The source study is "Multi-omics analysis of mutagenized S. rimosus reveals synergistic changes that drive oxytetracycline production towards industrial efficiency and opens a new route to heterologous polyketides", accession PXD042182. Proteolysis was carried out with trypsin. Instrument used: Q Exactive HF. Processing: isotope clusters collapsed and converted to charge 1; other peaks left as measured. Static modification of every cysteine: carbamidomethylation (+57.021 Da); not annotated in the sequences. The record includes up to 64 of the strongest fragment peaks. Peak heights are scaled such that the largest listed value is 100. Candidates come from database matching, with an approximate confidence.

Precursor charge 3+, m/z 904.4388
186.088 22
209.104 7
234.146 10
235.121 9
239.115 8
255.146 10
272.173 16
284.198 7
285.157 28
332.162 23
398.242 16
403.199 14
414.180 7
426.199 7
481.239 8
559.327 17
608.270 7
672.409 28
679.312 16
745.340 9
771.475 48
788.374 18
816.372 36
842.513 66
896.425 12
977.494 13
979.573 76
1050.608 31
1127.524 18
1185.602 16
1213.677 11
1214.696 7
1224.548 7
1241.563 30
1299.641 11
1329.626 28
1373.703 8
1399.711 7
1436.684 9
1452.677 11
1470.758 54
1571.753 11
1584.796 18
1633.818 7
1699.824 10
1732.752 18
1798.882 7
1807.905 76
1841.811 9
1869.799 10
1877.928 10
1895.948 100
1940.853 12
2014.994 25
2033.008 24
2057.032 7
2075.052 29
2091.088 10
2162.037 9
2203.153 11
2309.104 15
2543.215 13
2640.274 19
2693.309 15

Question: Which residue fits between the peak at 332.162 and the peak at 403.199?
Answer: The residue mass of alanine (A) is 71.037, which matches the gap of 71.037.

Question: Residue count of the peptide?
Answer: Residue count: 24.

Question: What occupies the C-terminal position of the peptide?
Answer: Arginine (R).

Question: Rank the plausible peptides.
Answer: APYAFEHPVDNPCYAHAVLSSIPR
Estimated confidence: secure

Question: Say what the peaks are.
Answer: 209.104 is internal AH, 235.121 is internal HP, 255.146 is y2-NH3, 272.173 is y2, 284.198 is internal AVL, 332.162 is b3, 403.199 is b4, 414.180 is internal FEH, 426.199 is internal PVDN, 559.327 is y5, 608.270 is internal PYAFE, 672.409 is y6, 679.312 is b6, 771.475 is y7, 788.374 is a7, 816.372 is b7, 842.513 is y8, 979.573 is y9, 1050.608 is y10, 1127.524 is b10, 1213.677 is y11, 1224.548 is b11-NH3, 1241.563 is b11, 1373.703 is y12, 1470.758 is y13, 1584.796 is y14, 1699.824 is y15, 1732.752 is b15, 1798.882 is y16, 1841.811 is a16, 1869.799 is b16, 1877.928 is y17-H2O, 1895.948 is y17, 1940.853 is b17, 2014.994 is y18-H2O, 2033.008 is y18, 2162.037 is y19, 2309.104 is y20, 2543.215 is y22, 2640.274 is y23

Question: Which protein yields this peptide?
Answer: Xanthine dehydrogenase molybdenum-binding subunit (xdhA2, A0ABY3Z7N3), residues 27 to 50.